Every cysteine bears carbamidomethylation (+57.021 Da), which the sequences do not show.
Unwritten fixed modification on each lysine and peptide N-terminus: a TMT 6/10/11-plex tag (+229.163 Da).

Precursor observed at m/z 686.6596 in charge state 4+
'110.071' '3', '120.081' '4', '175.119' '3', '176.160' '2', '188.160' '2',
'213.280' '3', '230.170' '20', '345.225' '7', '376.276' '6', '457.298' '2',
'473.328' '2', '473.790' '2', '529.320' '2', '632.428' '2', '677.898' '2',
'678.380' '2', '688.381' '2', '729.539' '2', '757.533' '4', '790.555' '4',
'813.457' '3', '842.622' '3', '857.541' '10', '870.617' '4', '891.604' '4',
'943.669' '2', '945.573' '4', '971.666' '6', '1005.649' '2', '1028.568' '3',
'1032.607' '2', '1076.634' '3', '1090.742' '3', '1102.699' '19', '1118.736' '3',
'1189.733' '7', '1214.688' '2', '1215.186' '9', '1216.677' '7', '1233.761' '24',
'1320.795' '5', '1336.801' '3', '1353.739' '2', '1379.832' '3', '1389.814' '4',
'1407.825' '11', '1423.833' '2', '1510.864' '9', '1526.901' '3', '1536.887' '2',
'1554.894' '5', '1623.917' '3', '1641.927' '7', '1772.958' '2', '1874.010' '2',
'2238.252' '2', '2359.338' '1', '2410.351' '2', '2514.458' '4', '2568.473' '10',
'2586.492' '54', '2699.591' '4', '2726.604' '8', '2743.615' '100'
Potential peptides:
* GLKLTFDSSFSPNTGKK, confident
Modifications: only the fixed ones | Formula: C114[13C]16H211N25[15N]4O34 | Mass error: +0.1 ppm | Bond coverage: 13 of 16 | Protein: Non-selective voltage-gated ion channel VDAC1 (VDAC1, P21796) | Position in protein: 94-110 | Observed mass: 2742.609 Da | Stretches of unproven order: G1-K3, G15-K16
Assignments: 120.081 = imm. F | 230.170 = tag ion | 376.276 = y1 | 729.539 = a3 | 757.533 = b3 | 790.555 = y3 | 842.622 = a4 | 870.617 = b4 | 891.604 = y4 | 943.669 = a5 | 971.666 = b5 | 1005.649 = y5 | 1090.742 = a6 | 1102.699 = y6 | 1118.736 = b6 | 1189.733 = y7 | 1233.761 = b7 | 1320.795 = b8 | 1336.801 = y8 | 1379.832 = a9 | 1389.814 = b9-H2O | 1407.825 = b9 | 1423.833 = y9 | 1510.864 = y10 | 1526.901 = a10 | 1536.887 = b10-H2O | 1554.894 = b10 | 1623.917 = b11-H2O | 1641.927 = b11 | 1772.958 = y12 | 1874.010 = y13 | 2743.615 = prec

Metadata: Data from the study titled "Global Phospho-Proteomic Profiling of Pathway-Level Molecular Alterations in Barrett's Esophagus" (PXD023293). Biological source: Homo sapiens. Sample conditions: material: esophageal biopsy; multiplexed: Barrett's esophagus, paired adjacent normal and non-Barrett's control biopsies. The digesting enzyme was trypsin. The spectra were recorded on Q Exactive HF-X. Note that fragments of known charge are reported as if singly charged.